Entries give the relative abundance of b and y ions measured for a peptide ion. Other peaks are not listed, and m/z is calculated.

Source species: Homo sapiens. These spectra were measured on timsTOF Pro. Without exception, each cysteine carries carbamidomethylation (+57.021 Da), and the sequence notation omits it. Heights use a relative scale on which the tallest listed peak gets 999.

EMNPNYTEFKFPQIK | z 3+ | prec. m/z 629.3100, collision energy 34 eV
388.255	841 = y3
472.186	999 = b4
485.308	946 = y4
632.377	662 = y5
756.398	421 = y12^2
907.540	946 = y7
1137.630	400 = y9

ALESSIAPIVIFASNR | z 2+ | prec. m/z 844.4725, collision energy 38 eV
314.171	659 = b3
401.203	545 = b4
447.231	602 = y4
488.235	687 = b5
594.299	751 = y5
601.319	666 = b6
672.356	496 = b7
707.383	234 = y6
769.409	376 = b8
806.452	858 = y7
919.536	496 = y8
981.562	290 = b10
1016.589	999 = y9
1087.626	496 = y10
1094.646	326 = b11
1200.710	489 = y11

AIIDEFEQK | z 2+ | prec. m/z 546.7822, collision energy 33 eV
275.171	629 = y2
298.213	241 = b3
404.214	424 = y3
551.282	263 = y4
680.325	535 = y5
795.352	999 = y6
908.436	339 = y7

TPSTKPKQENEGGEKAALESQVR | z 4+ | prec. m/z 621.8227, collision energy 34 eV
274.187	383 = y2
402.246	486 = y3
489.278	370 = y4
501.291	753 = y9^2
515.282	575 = b5
565.812	719 = y10^2
618.321	999 = y5
620.812	739 = b11^2
622.833	746 = y12^2
677.833	759 = b13^2
687.355	506 = y13^2
731.405	452 = y6
742.355	554 = b14^2
744.376	637 = y14^2
802.442	445 = y7
872.927	561 = y16^2
873.479	841 = y8
936.974	814 = y17^2
985.500	890 = y18^2
997.531	342 = b9
1001.574	472 = y9
1244.659	150 = y12